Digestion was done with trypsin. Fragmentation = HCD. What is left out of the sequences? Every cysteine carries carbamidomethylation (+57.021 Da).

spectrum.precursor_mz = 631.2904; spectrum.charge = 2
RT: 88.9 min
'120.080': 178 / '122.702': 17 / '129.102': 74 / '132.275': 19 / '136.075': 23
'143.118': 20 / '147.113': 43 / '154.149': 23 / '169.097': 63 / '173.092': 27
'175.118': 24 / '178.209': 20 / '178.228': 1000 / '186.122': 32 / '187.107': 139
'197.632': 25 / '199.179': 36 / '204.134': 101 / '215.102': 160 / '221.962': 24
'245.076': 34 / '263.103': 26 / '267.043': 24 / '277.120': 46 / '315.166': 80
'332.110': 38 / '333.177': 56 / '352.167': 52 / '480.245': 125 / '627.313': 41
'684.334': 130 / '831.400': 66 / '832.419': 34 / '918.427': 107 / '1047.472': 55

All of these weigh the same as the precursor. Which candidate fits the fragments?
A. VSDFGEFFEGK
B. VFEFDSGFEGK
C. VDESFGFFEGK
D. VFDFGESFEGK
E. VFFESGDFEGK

Pick C, VDESFGFFEGK. Totals of matched b and y ions: 6 for A, 4 for B, 10 for C, 4 for D and 4 for E.

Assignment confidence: very high, 99%
Peak assignments:
ion	m/z
Imm-F	120.080
y1-18	129.102
y1	147.113
y2-18	186.122
a2	187.107
y2	204.134
b2	215.102
internal-DE	245.076
internal-FE	277.120
y3-18	315.166
internal-DES	332.110
y3	333.177
internal-FGF	352.167
y4	480.245
y5	627.313
y6	684.334
y7	831.400
y8	918.427
y9	1047.472